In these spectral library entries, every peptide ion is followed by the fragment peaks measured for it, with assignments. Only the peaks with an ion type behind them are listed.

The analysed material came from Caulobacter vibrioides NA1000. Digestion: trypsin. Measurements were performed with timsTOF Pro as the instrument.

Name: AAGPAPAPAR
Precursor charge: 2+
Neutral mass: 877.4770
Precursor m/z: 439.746
256.154 10 y5^2+,
326.182 12 y3-NH3,
343.205 7 y3,
368.195 2 b5,
414.241 11 y4,
494.274 8 y5-NH3,
511.300 100 y5,
582.336 30 y6,
679.384 25 y7,
719.381 2 y8-NH3,
736.410 16 y8
END
Assignment confidence: very strong

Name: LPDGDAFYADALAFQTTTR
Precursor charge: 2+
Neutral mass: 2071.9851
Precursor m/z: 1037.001
498.216 3 b5,
569.255 3 b6,
606.323 2 y5,
716.325 4 b7,
753.381 3 y6,
824.426 2 y7,
851.388 2 a8,
879.382 3 b8,
1123.580 3 y10,
1194.607 1 y11,
1959.909 3 y18,
2072.992 100 precursor
END
Assignment confidence: very strong

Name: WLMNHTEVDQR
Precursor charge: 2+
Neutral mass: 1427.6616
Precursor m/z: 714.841
272.175 38 a2,
300.169 21 b2,
303.175 100 y2,
418.201 11 y3,
517.270 10 y4,
545.256 7 b4,
556.746 19 y9-NH3^2+,
621.797 11 y10^2+,
627.780 6 b10^2+,
646.314 21 y5,
654.320 13 a5,
682.299 13 b5,
705.838 20 precursor-H2O^2+,
747.372 37 y6,
783.362 6 b6,
884.418 10 y7,
912.404 10 b7,
981.449 6 y8-NH3,
998.464 48 y8,
1126.506 45 b9,
1129.506 82 y9
END
Assignment confidence: very strong

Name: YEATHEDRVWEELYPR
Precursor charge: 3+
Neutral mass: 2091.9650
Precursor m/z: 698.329
265.117 3 a2,
293.112 3 b2,
548.318 1 y4,
677.364 1 y5,
692.328 1 precursor-H2O^3+,
692.657 2 precursor-NH3^3+,
746.367 1 y11^2+,
992.489 1 y7,
1101.496 1 b9,
1628.785 6 y12,
1729.834 7 y13,
1800.868 18 y14,
1911.900 2 y15-H2O,
1929.907 8 y15,
2092.978 100 precursor
END
Assignment confidence: very strong